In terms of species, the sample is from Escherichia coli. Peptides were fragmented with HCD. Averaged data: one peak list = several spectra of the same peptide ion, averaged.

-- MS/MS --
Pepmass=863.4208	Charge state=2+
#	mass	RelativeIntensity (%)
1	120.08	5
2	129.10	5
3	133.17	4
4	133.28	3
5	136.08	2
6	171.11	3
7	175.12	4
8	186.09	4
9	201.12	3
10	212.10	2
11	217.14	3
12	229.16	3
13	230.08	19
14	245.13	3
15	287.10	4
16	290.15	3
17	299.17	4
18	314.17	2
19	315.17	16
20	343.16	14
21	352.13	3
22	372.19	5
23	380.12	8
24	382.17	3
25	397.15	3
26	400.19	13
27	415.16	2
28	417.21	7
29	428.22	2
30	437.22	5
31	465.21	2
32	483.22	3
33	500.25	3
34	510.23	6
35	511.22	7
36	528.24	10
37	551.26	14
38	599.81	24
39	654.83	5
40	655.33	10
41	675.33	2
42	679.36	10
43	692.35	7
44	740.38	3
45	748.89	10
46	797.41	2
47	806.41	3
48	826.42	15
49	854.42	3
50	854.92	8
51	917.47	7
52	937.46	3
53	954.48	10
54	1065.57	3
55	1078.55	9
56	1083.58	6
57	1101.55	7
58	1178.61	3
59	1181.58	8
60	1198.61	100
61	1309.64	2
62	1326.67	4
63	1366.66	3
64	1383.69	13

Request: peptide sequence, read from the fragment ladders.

For the precursor at m/z 863.4208 in charge state 2+, the neutral mass is 1724.827 Da.

y ladder (C-terminus first), start = water + proton (19.018):
y2 290.15: +271.13 = perhaps D + R (order unknown)
y3 437.22: +147.07 = F
y4 551.26: +114.04 = N
y5 679.36: +128.10 = K
y6 826.42: +147.06 = F
y7 954.48: +128.06 = Q
y8 1101.55: +147.07 = F
y9 1198.61: +97.06 = P
y10 1326.67: +128.06 = Q
y11 1383.69: +57.02 = G
Going from the last y ion to the whole peptide (MH+): 342.14 = a gap, left open

b series read N-terminus first; origin at a proton (1.007):
b ion 230.08: +229.07 = perhaps D + N (order unknown)
b ion 343.16: +113.08 = L/I
b ion 400.19: +57.03 = G
b ion 528.24: +128.05 = Q

The steps fix [229.07]LGQPFQFKNF[271.13], where a mass stands for residues that they leave open. Read L as L or I.

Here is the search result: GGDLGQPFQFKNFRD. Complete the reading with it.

229.07 = GGD (calculated 229.070)
271.13 = RD (calculated 271.128)
Peptide mass: 1724.827 Da (calculated).

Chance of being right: 0.99
Peak assignments: 290.15 y2 | 437.22 y3 | 551.26 y4 | 679.36 y5 | 826.42 y6 | 954.48 y7 | 1101.55 y8 | 1198.61 y9 | 599.81 y9 2+ | 1326.67 y10 | 1383.69 y11 | 692.35 y11 2+ | 748.89 y12 2+ | 806.41 y13 2+ | 230.08 b3 | 343.16 b4 | 400.19 b5 | 528.24 b6 | 937.46 y7-NH3 | 1181.58 y9-NH3 | 1309.64 y10-NH3 | 654.83 y10-H2O 2+ | 655.33 y10-NH3 2+ | 1366.66 y11-NH3 | 740.38 y12-NH3 2+ | 797.41 y13-H2O 2+ | 382.17 b5-H2O | 510.23 b6-H2O | 511.22 b6-NH3 | 315.17 a4 | 372.19 a5 | 500.25 a6 | 854.42 precursor-H2O 2+ | 854.92 precursor-NH3 2+ | 171.11 LG internal | 186.09 GQ internal | 217.14 PF-CO internal | 245.13 PF internal | 299.17 LGQ internal | 120.08 imm. F